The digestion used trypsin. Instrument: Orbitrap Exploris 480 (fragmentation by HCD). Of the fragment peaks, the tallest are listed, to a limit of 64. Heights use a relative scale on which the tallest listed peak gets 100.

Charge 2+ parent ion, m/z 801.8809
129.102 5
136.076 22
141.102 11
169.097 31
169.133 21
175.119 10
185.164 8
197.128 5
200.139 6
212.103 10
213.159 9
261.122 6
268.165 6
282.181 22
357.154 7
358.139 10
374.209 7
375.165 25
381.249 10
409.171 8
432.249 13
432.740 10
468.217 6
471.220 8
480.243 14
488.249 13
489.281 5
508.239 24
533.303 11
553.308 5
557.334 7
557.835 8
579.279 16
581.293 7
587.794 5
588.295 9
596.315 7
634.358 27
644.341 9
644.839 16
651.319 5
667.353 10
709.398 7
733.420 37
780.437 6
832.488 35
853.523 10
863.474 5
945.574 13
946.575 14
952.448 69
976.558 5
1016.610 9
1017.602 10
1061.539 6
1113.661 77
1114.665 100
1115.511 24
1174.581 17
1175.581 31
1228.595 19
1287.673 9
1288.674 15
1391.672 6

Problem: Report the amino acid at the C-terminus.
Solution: Arginine, symbol R.

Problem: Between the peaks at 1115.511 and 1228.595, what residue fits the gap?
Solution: The difference is 113.084, which corresponds to leucine or isoleucine (L/I), residue mass 113.084.

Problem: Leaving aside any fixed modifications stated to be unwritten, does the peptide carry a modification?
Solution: No, none.

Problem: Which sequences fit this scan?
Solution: NPYLYPFEEFQR
Confidence: confident

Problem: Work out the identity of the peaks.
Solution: 952.448 y7, 375.165 b3, 1115.511 y8, 136.076 immonium Y, 1228.595 y9, 488.249 b4, 358.139 b3-17, 175.119 y1, 212.103 b2, 471.220 b4-17, 374.209 PYL internal, 357.154 b3-18, 468.217 y7-17^2, 1391.672 y10, 651.319 b5

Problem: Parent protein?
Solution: Electron transfer flavoprotein-ubiquinone oxidoreductase (RL1457, Q1MJA8, Rhizobium johnstonii), residues 273 to 284; number of other genes with the same peptide: 19.